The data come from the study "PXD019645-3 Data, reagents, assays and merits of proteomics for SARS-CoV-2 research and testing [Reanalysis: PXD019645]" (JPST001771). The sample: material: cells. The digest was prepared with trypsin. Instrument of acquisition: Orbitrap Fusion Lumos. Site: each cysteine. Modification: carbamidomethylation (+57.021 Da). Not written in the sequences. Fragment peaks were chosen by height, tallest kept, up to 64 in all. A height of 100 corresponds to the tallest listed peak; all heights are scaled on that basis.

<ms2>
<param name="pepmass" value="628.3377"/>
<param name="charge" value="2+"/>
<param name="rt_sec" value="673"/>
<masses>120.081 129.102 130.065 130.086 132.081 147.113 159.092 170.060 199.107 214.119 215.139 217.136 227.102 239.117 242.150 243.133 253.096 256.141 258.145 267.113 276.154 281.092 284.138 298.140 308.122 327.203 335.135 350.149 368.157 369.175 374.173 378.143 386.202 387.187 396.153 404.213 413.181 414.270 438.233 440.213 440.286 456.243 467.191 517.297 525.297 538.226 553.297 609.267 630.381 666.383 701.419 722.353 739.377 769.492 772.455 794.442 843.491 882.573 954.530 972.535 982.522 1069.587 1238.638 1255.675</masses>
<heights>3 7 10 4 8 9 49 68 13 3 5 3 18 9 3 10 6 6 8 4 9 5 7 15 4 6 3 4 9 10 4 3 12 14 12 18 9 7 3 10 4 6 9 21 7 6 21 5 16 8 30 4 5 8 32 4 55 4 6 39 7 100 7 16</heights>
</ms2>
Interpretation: WPEAAALIQEK
Match confidence: 0.99
PTMs: none | Molecular formula: C58H90N14O17 | Monoisotopic mass: 1254.6608 Da | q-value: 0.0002 | Neutral mass: 1254.661 Da | Residues whose order the peaks leave open: none
Fragment ions: [(1069.587, "y10"), (843.491, "y8"), (159.092, "W immonium"), (972.535, "y9"), (772.455, "y7"), (701.419, "y6"), (517.297, "y4"), (553.297, "int(PEAAAL)"), (404.213, "y3"), (227.102, "int(PE)"), (630.381, "y5"), (298.140, "int(PEA)"), (387.187, "y3-NH3"), (199.107, "int(PE-CO)"), (386.202, "y3-H2O"), (369.175, "int(PEAA)"), (440.213, "int(PEAAA)"), (147.113, "y1"), (413.181, "b3"), (276.154, "y2"), (258.145, "y2-H2O"), (129.102, "y1-H2O"), (284.138, "b2"), (327.203, "int(AAAL)"), (954.530, "y9-H2O"), (256.141, "a2"), (739.377, "b7"), (130.086, "y1-NH3"), (242.150, "int(IQ)"), (214.119, "int(AAA)")]